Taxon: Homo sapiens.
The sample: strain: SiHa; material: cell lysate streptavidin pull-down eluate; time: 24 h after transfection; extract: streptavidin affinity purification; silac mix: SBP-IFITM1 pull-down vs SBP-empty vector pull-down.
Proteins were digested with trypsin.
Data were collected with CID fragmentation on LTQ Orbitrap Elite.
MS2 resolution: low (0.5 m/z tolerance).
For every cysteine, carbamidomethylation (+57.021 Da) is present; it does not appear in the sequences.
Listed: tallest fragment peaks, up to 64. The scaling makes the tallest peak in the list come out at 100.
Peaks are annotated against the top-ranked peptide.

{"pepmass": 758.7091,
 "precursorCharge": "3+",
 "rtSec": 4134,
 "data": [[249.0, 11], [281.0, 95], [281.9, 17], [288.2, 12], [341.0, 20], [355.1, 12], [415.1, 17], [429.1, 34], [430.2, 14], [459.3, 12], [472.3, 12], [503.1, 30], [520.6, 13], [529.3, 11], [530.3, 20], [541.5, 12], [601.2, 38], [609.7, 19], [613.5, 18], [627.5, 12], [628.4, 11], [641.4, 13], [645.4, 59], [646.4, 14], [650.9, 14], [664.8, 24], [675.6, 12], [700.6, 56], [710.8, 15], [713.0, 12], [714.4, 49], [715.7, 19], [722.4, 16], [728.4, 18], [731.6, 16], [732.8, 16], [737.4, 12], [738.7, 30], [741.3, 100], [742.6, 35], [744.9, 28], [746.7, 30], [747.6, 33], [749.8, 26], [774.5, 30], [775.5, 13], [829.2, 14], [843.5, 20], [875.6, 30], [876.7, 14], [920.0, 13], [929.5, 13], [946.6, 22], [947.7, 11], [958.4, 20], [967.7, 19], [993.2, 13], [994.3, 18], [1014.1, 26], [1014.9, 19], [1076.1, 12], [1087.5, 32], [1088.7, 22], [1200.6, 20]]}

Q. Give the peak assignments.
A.
288.2 → y(2)
459.3 → y(3)
530.3 → y(4)
645.4 → y(5)
774.5 → y(6)
875.6 → y(7)
946.6 → y(8)
472.3 → b(4)
714.4 → b(6)
843.5 → b(7)
958.4 → b(8)
1087.5 → b(9)
1200.6 → b(10)
664.8 → b(11)^2
700.6 → b(12)^2
994.3 → b(17)^2
929.5 → y(8)-17
601.2 → b(10)^2 or b(5)
646.4 → y(5) iso1
775.5 → y(6) iso1
876.7 → y(7) iso1
947.7 → y(8) iso1

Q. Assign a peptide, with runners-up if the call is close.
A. TQLEELEDELQATEDAK[Carbamyl]LR (high, 90%)

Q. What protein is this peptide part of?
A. Myosin-10 (MYH10, P35580), residues 1546 to 1564 (not unique: other genes encoding it, 2).

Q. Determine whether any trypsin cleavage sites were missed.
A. Missed sites: 0.

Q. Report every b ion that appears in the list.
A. b4, b6, b7, b8, b9, b10, b11, b12 and b17.

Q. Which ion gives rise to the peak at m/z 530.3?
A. The signal at m/z 530.3 corresponds to y(4), namely the last 4 residues (AKLR), charge 1+.